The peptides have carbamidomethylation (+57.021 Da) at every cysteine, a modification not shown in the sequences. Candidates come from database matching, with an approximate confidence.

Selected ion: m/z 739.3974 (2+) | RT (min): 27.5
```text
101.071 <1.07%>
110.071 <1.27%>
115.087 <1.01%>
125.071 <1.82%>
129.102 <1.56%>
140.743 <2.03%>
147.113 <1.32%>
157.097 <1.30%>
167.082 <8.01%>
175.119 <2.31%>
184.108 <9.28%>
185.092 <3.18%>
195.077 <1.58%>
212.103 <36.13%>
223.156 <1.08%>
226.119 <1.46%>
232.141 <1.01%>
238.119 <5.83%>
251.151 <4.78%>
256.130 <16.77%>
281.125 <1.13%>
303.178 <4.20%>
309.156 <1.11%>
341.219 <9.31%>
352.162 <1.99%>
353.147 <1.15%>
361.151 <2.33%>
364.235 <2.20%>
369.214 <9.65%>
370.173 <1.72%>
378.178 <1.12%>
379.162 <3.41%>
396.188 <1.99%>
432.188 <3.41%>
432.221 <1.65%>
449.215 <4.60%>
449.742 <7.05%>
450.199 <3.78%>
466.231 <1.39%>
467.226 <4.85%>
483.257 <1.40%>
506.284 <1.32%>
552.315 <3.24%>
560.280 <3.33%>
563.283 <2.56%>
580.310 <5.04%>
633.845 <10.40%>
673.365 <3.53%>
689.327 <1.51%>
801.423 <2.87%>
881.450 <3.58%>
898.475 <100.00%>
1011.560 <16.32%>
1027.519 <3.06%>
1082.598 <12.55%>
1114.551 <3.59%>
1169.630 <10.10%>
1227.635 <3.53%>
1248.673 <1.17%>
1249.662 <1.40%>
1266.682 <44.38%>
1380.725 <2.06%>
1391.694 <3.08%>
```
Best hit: PNPSALPQLQEQR (90%)
Modified residues: none
Elemental formula: C63H104N20O21
Calculated monoisotopic mass: 1476.7685 Da
Matched intensity: 87%
Backbone bonds with an ion: 12 of 12
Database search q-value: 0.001
Observed mass: 1476.780 Da
Specificity: one end was not made by the enzyme
Order not fixed by the main ion series: none
Fragment matches: y(7) 898.475, y(11) 1266.682, b(2) 212.103, internal PSA 256.130, y(8) 1011.560, y(9) 1082.598, y(11)^2 633.845, y(10) 1169.630, internal PSAL 369.214, a(2) 184.108, internal PS-H2O 167.082, y(7)^2 449.742, internal PSA-H2O 238.119, b(6) 580.310, b(5) 467.226, b(5)-H2O 449.215, y(2) 303.178, b(5)-NH3 450.199, y(7)-NH3 881.450, y(5) 673.365, b(4)-NH3 379.162, y(4) 560.280, a(6) 552.315, internal PS 185.092, y(6) 801.423, b(6)-NH3 563.283, y(1) 175.119, y(12) 1380.725, b(4) 396.188, internal NPSA 370.173, y(3) 432.221, b(2)-NH3 195.077, internal PQ 226.119, y(11)-NH3 1249.662, y(8)^2 506.284, internal PS-CO 157.097, y(11)-H2O 1248.673, b(4)-H2O 378.178, b(3) 309.156, immonium Q 101.071

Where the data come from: The sample was obtained from Mus musculus. The protein sample was treated with trypsin for digestion. The method of fragmentation was HCD.